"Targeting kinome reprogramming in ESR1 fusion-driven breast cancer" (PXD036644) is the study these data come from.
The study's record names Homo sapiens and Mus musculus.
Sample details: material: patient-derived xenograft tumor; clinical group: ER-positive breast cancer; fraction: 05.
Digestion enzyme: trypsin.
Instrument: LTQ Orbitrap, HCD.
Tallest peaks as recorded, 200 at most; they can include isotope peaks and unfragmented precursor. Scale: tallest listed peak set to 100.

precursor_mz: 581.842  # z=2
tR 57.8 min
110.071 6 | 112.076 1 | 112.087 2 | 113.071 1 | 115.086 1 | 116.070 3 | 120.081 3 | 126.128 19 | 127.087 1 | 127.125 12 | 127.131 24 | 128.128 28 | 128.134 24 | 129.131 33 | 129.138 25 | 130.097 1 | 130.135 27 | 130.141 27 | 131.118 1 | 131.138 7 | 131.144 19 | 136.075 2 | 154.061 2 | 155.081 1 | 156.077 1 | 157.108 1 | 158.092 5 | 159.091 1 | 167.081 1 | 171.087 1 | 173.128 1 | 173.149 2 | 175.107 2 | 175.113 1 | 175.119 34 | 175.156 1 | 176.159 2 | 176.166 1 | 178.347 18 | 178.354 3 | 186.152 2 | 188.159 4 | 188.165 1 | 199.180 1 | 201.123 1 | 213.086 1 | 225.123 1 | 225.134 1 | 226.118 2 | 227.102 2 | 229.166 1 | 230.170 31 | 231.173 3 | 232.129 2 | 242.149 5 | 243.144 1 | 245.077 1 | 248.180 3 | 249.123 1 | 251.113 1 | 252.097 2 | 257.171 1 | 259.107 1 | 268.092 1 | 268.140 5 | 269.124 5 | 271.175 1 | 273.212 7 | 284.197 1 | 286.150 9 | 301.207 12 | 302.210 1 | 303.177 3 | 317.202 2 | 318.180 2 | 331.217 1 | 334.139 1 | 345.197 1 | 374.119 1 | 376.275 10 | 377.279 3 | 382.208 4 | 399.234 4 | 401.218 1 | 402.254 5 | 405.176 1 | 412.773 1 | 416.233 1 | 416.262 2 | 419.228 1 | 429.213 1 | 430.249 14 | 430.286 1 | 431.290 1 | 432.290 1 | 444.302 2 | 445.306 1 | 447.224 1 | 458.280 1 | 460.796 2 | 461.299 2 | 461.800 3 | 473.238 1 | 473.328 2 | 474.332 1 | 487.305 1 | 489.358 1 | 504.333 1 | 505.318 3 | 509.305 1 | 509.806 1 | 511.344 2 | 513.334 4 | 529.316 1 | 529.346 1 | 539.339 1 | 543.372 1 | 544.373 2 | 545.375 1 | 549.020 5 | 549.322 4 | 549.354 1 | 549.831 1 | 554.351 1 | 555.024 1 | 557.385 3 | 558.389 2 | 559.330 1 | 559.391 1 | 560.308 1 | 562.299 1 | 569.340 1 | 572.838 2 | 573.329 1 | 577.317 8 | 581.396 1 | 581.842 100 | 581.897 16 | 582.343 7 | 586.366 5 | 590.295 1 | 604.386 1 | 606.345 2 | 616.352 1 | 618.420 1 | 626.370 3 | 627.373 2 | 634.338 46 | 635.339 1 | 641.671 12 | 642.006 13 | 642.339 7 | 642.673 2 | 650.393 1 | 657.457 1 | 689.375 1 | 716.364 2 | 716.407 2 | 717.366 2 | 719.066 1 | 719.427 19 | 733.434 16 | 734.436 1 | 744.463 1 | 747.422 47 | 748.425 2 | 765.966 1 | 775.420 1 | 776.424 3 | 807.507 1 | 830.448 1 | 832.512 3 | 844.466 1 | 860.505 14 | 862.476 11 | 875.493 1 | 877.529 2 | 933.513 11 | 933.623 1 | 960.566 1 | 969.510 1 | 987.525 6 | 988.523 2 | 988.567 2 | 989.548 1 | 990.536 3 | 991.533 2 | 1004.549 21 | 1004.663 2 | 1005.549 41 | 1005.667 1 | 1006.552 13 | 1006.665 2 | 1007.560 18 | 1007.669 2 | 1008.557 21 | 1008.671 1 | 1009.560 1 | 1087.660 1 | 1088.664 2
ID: [TMT6plex]-AEFGLLQR
How sure: 99%
Monoisotopic mass: 1161.6709 Da
Matched intensity: 62%
Bonds covered: 7 of 7
Precursor neutral mass: 1161.669 Da
Order not fixed by the main ion series: none
Matched peaks: {"175.119": "y1", "303.177": "y2", "416.262": "y3", "529.346": "y4", "586.366": "y5", "733.434": "y6", "862.476": "y7", "301.207": "b1", "430.249": "b2", "577.317": "b3", "634.338": "b4", "747.422": "b5", "860.505": "b6", "988.567": "b7", "157.108": "y1-H2O", "158.092": "y1-NH3", "286.150": "y2-NH3", "399.234": "y3-NH3", "569.340": "y5-NH3", "716.407": "y6-NH3", "844.466": "y7-H2O", "273.212": "a1", "402.254": "a2", "549.322": "a3", "606.345": "a4", "719.427": "a5", "832.512": "a6", "960.566": "a7", "572.838": "precursor-H2O++", "573.329": "precursor-NH3++", "581.842": "precursor++", "242.149": "int. LQ", "284.197": "int. GLL", "318.180": "int. FGL", "334.139": "int. EFG", "447.224": "int. EFGL", "112.087": "immonium R-NH3", "120.081": "immonium F", "230.170": "whole tag", "126.128": "tag reporter", "127.125": "tag reporter", "127.131": "tag reporter", "128.128": "tag reporter", "128.134": "tag reporter", "129.131": "tag reporter", "129.138": "tag reporter", "130.135": "tag reporter", "130.141": "tag reporter", "131.138": "tag reporter", "131.144": "tag reporter", "231.173": "whole tag iso1", "302.210": "b1 iso1", "582.343": "precursor++ iso1", "635.339": "b4 iso1", "734.436": "y6 iso1", "748.425": "b5 iso1"}